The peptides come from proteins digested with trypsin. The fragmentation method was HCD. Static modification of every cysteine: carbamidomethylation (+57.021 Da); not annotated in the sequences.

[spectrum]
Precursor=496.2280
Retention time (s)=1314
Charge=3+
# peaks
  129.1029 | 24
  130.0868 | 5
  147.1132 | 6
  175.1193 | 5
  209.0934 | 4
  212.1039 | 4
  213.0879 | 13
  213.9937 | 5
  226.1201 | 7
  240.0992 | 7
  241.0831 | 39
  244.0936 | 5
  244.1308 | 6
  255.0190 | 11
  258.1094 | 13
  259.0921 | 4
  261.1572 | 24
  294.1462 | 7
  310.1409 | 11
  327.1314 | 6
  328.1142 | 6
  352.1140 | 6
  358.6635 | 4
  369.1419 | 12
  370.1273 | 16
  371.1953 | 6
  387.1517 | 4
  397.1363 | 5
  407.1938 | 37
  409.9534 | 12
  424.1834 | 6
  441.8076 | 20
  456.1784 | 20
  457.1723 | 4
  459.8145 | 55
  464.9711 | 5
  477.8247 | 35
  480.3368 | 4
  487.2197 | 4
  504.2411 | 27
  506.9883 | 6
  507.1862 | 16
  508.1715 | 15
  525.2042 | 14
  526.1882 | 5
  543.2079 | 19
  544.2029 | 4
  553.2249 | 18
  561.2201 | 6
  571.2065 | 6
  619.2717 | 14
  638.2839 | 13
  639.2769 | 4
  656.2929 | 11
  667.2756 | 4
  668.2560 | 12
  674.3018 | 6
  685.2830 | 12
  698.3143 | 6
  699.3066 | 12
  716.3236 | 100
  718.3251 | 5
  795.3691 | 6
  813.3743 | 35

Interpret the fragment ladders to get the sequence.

The precursor at m/z 496.2280, charge 3+, has a neutral mass of 1485.662 Da.

Reading from the C-terminal end, the y series starts at water plus a proton (19.018):
y1 147.1132: +128.0954 = K
y2 261.1572: +114.0440 = N
y4 504.2411: +243.0839 = a gap that could be D + Q, or E + N, or G + W
y5 619.2717: +115.0306 = D
y6 716.3236: +97.0519 = P
y7 813.3743: +97.0507 = P
Remaining mass between the last y ion and MH+: 673.30 = a gap that this step does not resolve

Starting from a proton (1.007), the b series reads from the N-terminus:
b2 258.1094: +257.1021 = a gap that could be A + W, or C(+57.02) + P, or E + Q
b3 387.1517: +129.0423 = E
b5 561.2201: +174.0684 = tentatively S + S
b6 674.3018: +113.0817 = L/I

So far the sequence reads [257.1021]E[174.0684]LPPD[243.0839]NK, with masses in place of the unread parts. L stands for leucine or isoleucine, which have the same mass.

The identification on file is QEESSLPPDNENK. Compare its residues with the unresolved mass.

257.1021 Da is QE, whose residues add up to 257.101.
174.0684 Da is SS, whose residues add up to 174.064.
243.0839 Da is NE, whose residues add up to 243.086.
The peptide's calculated mass is 1485.658 Da.

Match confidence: 99%
Fragment matches: y1-18 (129.1029), y1-17 (130.0868), y1 (147.1132), internal PD (213.0879), b2-18 (240.0992), b2-17 (241.0831), internal NE (244.0936), y2-17 (244.1308), b2 (258.1094), internal EE (259.0921), y2 (261.1572), y5^2 (310.1409), internal PDN (327.1314), y6^2 (358.6635), b3-18 (369.1419), b3-17 (370.1273), b3 (387.1517), y7^2 (407.1938), internal PPDN (424.1834), b4-18 (456.1784), y4-17 (487.2197), y4 (504.2411), b5-18 (543.2079), internal PPDNE (553.2249), b5 (561.2201), y5 (619.2717), b6-18 (656.2929), internal PPDNEN (667.2756), b6 (674.3018), y6-18 (698.3143), y6-17 (699.3066), y6 (716.3236), y7-18 (795.3691), y7 (813.3743)